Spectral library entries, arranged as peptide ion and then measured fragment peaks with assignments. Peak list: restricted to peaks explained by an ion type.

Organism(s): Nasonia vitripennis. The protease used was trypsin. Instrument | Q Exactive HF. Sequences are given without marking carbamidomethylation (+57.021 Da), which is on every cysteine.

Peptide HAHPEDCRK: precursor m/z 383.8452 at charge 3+
84.081	9.3 imm K-NH3
110.072	49.4 imm H
129.102	7.5 y1-H2O+
173.585	10.8 b3++
199.108	10.1 int PE-CO
209.103	46.0 b2+
227.102	9.8 int PE
328.152	100.0 b3-H2O+
346.162	24.7 b3+
402.688	59.5 y6++
463.242	24.0 y3+
578.271	39.0 y4+
707.312	23.3 y5+
804.366	9.9 y6+
Confidence in the match: 0.99

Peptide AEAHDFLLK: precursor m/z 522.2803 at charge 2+
84.045	14.6 imm E-H2O
84.081	44.3 imm K-NH3
86.097	100.0 imm L/I
88.040	6.0 imm D
101.108	5.1 imm K
102.055	16.9 imm E
110.071	18.1 imm H
120.081	33.4 imm F
129.102	96.1 y1-H2O+
130.086	23.9 y1-NH3+
147.113	41.9 y1+
173.092	20.1 a2+
201.086	18.7 b2+
260.196	10.2 y2+
386.720	12.0 y6++
422.240	13.2 y7++
477.756	6.2 y8-H2O++
503.317	4.5 y4-NH3+
520.347	5.1 y4+
524.210	4.7 b5+
635.381	6.1 y5+
671.275	8.7 b6+
772.433	4.5 y6+
784.356	11.5 b7+
843.470	7.8 y7+
Confidence in the match: 0.99